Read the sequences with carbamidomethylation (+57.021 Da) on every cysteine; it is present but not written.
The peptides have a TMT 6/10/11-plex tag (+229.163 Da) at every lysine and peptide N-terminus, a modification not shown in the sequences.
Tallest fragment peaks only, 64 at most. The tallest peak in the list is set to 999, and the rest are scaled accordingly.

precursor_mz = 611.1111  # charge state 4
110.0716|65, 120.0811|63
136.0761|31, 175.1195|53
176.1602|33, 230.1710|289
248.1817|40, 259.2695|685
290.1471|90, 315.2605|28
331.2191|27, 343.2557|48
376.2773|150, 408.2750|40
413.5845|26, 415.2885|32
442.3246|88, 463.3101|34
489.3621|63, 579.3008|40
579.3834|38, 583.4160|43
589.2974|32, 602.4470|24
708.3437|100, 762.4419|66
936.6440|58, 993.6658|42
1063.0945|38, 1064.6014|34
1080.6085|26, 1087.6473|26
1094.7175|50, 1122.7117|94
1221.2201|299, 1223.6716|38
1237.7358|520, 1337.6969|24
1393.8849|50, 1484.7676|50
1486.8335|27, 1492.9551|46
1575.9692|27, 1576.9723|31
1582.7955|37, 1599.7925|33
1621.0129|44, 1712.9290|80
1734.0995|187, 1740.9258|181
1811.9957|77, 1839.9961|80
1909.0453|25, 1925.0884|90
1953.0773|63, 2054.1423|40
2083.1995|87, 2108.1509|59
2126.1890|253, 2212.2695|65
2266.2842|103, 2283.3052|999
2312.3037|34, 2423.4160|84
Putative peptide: EGYELQVSKPEVIIK plus a sodium ion in place of a proton (+21.982 Da), site not determined, probability 0.90
Peak annotations: [(136.0761, "imm. Y"), (230.1710, "whole tag"), (331.2191, "a1"), (376.2773, "y1"), (489.3621, "y2"), (579.3008, "b3"), (602.4470, "y3"), (708.3437, "b4"), (1221.2201, "precursor^2+"), (1393.8849, "y8"), (1492.9551, "y9"), (1621.0129, "y10"), (1712.9290, "a11"), (1734.0995, "y11"), (1740.9258, "b11"), (1811.9957, "a12"), (1839.9961, "b12"), (1925.0884, "a13"), (1953.0773, "b13")]

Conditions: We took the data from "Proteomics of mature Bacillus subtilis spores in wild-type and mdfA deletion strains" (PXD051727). The sample analysed here came from Bacillus subtilis PY79. The sample: strain: PY79; material: mature spores; extract: high pH reversed-phase peptide fraction; fraction: 4. Enzyme: trypsin. Instrument = Orbitrap Fusion.